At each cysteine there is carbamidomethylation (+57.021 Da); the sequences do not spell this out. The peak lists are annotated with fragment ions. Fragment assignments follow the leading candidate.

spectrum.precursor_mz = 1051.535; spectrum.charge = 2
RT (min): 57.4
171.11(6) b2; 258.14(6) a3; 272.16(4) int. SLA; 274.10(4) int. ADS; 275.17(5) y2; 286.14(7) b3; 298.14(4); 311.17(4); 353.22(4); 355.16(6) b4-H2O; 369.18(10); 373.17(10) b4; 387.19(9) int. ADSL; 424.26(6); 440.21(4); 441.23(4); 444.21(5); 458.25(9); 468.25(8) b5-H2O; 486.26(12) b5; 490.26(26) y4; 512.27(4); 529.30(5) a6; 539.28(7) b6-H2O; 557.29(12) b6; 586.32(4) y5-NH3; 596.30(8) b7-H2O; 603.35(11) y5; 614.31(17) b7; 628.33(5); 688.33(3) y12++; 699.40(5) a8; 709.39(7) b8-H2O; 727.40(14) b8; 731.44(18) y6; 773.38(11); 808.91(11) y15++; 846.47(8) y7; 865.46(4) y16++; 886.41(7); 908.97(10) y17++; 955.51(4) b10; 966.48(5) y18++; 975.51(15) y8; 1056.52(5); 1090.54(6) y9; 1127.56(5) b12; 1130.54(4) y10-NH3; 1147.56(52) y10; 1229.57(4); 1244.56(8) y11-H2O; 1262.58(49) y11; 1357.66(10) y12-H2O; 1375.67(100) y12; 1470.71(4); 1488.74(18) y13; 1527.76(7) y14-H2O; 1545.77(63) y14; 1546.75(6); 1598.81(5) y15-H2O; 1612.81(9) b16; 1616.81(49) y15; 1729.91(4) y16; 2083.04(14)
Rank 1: VADSLAGILDGDEDKISQQK (confidence 99%)
Molecular formula: C88H148N24O35; Explained intensity: 85%; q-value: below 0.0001; Protein: V-type proton ATPase subunit C (SMACR_08457, A0A8S8ZI23); Organism: Sordaria macrospora; Neutral mass: 2101.055 Da; Residues whose order the peaks leave open: V1-A2, S17-Q18, Q19-K20

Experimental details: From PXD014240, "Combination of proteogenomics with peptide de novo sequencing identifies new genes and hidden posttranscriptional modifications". Origin (species): Sordaria macrospora. The sample: strain: R19027 (wild type); genotype: wild type; genome: PRJNA391581; material: mycelium; time: 7 days; medium: BMM liquid medium; method: trypsin digestion, pH 8. For digestion, trypsin was used.